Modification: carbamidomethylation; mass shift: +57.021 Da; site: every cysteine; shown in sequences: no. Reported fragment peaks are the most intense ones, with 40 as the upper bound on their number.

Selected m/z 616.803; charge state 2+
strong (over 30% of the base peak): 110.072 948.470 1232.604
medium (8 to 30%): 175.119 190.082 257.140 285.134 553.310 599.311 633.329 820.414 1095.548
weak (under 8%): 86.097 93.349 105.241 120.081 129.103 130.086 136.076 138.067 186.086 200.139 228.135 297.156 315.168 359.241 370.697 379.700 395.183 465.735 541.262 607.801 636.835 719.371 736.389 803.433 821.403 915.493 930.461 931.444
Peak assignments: imm(L/I) 86.097, imm(H) 110.072, imm(F) 120.081, y1 175.119, a2 257.140, b2 285.134, y3 359.241, b3-H2O 395.183, y9-H2O++ 465.735, p-H2O++ 607.801, y7 719.371, y8 820.414, y9-H2O 930.461, y9-NH3 931.444, y9 948.470, y10 1095.548, p 1232.604
Possible peptides:
1) HFQTSGTDLAR	99%
PTMs: none
Explained intensity: 73%
Bond coverage: 6 of 10
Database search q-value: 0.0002
Observed mass: 1231.591 Da
Stretches of unproven order: S5-D8, L9-A10

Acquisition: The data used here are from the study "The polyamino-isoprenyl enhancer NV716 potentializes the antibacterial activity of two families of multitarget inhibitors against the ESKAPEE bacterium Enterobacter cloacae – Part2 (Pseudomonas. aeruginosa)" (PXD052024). The sample was sourced from Pseudomonas aeruginosa BWHPSA046. The sample: strain: PAO1; material: total cell lysate; extract: streptavidin enrichment of desthiobiotin-clicked proteins. The protease used was trypsin. The instrument used was Q Exactive Plus. These are deconvoluted peaks, so an ion of higher charge, the precursor included, can appear at its 1+ m/z.